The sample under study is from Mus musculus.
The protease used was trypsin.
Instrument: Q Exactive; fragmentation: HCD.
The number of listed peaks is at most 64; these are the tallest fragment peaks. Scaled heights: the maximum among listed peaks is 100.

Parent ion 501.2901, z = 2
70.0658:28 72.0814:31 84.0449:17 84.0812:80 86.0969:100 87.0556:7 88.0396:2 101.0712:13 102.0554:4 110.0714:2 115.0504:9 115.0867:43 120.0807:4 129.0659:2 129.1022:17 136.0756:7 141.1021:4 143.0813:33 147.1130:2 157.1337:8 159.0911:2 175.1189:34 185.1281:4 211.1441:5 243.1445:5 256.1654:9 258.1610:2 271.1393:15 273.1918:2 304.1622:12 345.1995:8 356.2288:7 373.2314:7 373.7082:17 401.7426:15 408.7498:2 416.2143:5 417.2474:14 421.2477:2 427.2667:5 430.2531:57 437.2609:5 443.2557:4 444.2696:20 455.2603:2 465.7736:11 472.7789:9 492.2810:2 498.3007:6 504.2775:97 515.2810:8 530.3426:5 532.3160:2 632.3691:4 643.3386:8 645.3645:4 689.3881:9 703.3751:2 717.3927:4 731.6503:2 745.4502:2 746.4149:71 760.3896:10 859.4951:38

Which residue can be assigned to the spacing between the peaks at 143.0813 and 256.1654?
The gap amounts to 113.0841; the matching residue is leucine or isoleucine (L/I) at residue mass 113.0841.

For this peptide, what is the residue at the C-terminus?
Arginine, written R.

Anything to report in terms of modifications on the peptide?
Yes, report a diglycine remnant of ubiquitin on K4.

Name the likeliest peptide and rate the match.
AALK[GG]SLER
Conf.: secure

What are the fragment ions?
175.1189,y1 +R
304.1622,y2 +E
417.2474,y3 +L
504.2775,y4 +S
746.4149,y5 +K[GG]
373.7082,y5++
859.4951,y6 +L
430.2531,y6++
465.7736,y7++ +A
143.0813,b2 +AA
256.1654,b3 +L
498.3007,b4 +K[GG]
421.2477,y6-H2O++
115.0867,a2
492.2810,prec-H2O++
157.1337,internal AL-CO
185.1281,internal AL
356.2288,internal LK[GG]
427.2667,internal ALK[GG]
84.0449,immonium E-H2O
86.0969,immonium L/I
102.0554,immonium E